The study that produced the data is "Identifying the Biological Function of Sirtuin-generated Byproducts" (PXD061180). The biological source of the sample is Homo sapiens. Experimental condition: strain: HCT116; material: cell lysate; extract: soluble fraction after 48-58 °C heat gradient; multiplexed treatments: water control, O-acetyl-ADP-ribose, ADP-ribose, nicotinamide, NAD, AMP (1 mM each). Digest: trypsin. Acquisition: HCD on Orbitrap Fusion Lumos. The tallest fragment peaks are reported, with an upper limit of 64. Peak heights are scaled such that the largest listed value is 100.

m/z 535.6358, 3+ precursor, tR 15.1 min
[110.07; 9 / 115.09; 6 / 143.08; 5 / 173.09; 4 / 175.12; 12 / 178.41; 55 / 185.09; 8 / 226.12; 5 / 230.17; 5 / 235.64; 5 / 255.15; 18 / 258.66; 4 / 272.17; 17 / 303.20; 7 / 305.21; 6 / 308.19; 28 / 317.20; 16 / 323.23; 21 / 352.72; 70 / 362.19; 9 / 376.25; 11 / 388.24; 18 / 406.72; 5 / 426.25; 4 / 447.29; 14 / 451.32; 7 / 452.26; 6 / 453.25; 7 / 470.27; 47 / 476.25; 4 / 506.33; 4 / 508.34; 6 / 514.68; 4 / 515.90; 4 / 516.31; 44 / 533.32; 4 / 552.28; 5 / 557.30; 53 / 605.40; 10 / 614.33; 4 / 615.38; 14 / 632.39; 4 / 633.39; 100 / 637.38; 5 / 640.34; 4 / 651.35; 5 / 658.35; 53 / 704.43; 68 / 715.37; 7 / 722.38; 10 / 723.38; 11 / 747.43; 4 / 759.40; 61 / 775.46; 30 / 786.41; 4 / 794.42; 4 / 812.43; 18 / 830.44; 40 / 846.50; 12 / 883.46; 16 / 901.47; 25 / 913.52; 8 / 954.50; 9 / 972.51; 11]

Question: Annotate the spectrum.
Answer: 175.12 -> y1 +R; 272.17 -> y2 +P; 470.27 -> y4 +PT; 235.64 -> y4²⁺; 557.30 -> y5 +S; 658.35 -> y6 +T; 759.40 -> y7 +T; 830.44 -> y8 +A; 901.47 -> y9 +A; 972.51 -> y10 +A; 376.25 -> b1 +(tmtpro)-A; 447.29 -> b2 +A; 633.39 -> b4 +SV; 704.43 -> b5 +A; 775.46 -> b6 +A; 846.50 -> b7 +A; 255.15 -> y2-NH3; 452.26 -> y4-H2O; 453.25 -> y4-NH3; 640.34 -> y6-H2O; 812.43 -> y8-H2O; 406.72 -> y8-H2O²⁺; 883.46 -> y9-H2O; 954.50 -> y10-H2O; 516.31 -> b3-H2O; 615.38 -> b4-H2O; 506.33 -> a3; 605.40 -> a4; 115.09 -> int. AA-CO; 143.08 -> int. AA; 173.09 -> int. AT; 185.09 -> int. SP; 305.21 -> whole tag

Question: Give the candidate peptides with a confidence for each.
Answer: (tmtpro)-AASVAAATTSPTPR (firm)

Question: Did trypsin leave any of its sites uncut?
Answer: No.

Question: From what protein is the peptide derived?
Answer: Zinc finger protein 652 (ZNF652, Q9Y2D9), residues 195 to 208.